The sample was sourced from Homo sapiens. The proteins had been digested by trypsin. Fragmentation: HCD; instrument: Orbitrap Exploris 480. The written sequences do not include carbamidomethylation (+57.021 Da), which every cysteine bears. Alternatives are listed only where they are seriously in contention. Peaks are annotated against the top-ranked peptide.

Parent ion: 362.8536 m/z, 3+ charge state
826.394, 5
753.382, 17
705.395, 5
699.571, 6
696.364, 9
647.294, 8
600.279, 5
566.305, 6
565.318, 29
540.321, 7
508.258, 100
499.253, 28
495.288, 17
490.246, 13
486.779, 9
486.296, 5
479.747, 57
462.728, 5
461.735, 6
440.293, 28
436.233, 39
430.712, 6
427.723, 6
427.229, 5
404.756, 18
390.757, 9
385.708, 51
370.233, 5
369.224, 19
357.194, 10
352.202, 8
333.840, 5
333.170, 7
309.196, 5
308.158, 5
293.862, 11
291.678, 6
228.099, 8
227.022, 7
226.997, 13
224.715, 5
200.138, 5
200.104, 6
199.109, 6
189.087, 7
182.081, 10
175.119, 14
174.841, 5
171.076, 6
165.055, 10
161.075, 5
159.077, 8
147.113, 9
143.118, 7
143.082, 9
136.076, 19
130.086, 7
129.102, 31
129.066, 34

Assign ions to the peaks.
- y1 +R, 175.119
- y3 +PP, 369.224
- y5++ +GR, 291.678
- y6++ +M, 357.194
- y7++ +G, 385.708
- y8++ +T, 436.233
- y9++ +S, 479.747
- y10++ +G, 508.258
- b2 +AG, 129.066
- y5-NH3, 565.318
- y6-NH3, 696.364
- y7-NH3, 753.382
- y8-H2O++, 427.229
- y8-NH3++, 427.723
- y10-H2O++, 499.253
- internal TG, 159.077
- internal ST-H2O, 171.076
- internal ST, 189.087

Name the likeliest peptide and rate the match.
AGSTGMGRPPR - secure